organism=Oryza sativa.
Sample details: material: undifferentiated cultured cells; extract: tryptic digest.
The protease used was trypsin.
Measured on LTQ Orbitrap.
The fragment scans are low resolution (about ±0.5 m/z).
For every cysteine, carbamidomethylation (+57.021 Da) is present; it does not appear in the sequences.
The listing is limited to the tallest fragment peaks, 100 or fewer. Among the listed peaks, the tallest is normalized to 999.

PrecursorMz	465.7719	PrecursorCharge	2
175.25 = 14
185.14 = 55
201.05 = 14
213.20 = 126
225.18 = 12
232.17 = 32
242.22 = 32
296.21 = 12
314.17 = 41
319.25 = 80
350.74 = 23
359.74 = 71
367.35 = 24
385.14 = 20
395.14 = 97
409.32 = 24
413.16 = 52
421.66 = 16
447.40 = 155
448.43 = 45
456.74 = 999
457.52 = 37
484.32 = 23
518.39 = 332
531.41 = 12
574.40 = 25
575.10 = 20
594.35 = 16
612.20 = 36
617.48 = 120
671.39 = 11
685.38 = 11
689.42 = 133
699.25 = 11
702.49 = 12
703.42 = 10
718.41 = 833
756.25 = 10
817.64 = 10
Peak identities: y2 +GR 232.17, y3 +S 319.25, y4 +Q 447.40, y5 +A 518.39, y6 +V 617.48, y7 +T 718.41, y7++ 359.74, y8++ +V 409.32, b2 +LV 213.20, b3 +T 314.17, b4 +V 413.16, b5 +A 484.32, b4-H2O 395.14, a2 185.14, parent-H2O++ 456.74, y4 iso1 448.43
Possible peptides:
#1 LVTVAQSGR, probability 0.99
Monoisotopic mass: 929.5294 Da
Intensity explained: 85%
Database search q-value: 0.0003
Precursor neutral mass: 929.529 Da
Stretches of unproven order: G8-R9